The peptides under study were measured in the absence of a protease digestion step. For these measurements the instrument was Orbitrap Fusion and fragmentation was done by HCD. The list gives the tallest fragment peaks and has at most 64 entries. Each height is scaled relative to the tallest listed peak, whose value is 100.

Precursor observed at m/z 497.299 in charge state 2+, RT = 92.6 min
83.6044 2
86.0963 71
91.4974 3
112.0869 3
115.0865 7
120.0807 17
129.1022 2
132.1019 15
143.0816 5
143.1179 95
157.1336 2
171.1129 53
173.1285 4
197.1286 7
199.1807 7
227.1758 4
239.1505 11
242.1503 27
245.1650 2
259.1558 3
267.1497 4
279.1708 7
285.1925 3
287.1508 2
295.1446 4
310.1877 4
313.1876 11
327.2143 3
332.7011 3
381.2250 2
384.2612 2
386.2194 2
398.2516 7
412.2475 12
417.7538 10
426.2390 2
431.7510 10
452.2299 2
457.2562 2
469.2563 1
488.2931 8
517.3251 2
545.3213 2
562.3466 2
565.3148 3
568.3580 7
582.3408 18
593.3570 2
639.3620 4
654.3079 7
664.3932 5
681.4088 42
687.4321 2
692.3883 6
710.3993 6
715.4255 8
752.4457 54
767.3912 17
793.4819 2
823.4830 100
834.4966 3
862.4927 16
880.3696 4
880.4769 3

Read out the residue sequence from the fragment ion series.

The precursor m/z of 497.299 at charge 2+ translates to a neutral mass of 992.583 Da.

y ions read from the C-terminal end; the starting point is water plus a proton (19.018):
y1 132.1019: +113.0841 = L/I
y2 279.1708: +147.0689 = F
y3 426.2390: +147.0682 = F
y4 582.3408: +156.1018 = R
y5 681.4088: +99.0680 = V
y6 752.4457: +71.0369 = A
y7 823.4830: +71.0373 = A
Subtract the last y ion from the whole peptide (MH+): 170.11 = possibly A + V, or G + L/I (order not shown)

With a proton (1.007) as the starting point, the b ladder from the N-terminus reads:
b2 171.1129: +170.1056 = possibly A + V, or G + L/I (order not shown)
b3 242.1503: +71.0374 = A
b4 313.1876: +71.0373 = A
b6 568.3580: +255.1704 = possibly R + V (order not shown)
b7 715.4255: +147.0675 = F
b8 862.4927: +147.0672 = F
Last b -> MH+ - H2O (whole peptide): 113.09 = L/I

Result: <gap 170.1056>AAVRFFL, incomplete where a mass is shown. Read L as L or I.

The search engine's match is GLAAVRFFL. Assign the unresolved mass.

GL accounts for the 170.1056 gap (calc. 170.106).
Whole peptide: calculated 992.581 Da, measured 992.583.

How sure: near certain
Peak annotations: 86.0963 = imm. L/I; 112.0869 = imm. R-17; 115.0865 = AA-28 internal; 120.0807 = imm. F; 132.1019 = y1; 143.0816 = AA internal; 143.1179 = a2; 171.1129 = b2; 242.1503 = b3; 267.1497 = FF-28 internal; 279.1708 = y2; 285.1925 = a4; 295.1446 = FF internal; 313.1876 = b4; 327.2143 = AVR internal; 398.2516 = AAVR internal; 426.2390 = y3; 431.7510 = b8^2; 488.2931 = precursor-18^2; 565.3148 = y4-17; 568.3580 = b6; 582.3408 = y4; 681.4088 = y5; 687.4321 = a7; 715.4255 = b7; 752.4457 = y6; 823.4830 = y7; 834.4966 = a8; 862.4927 = b8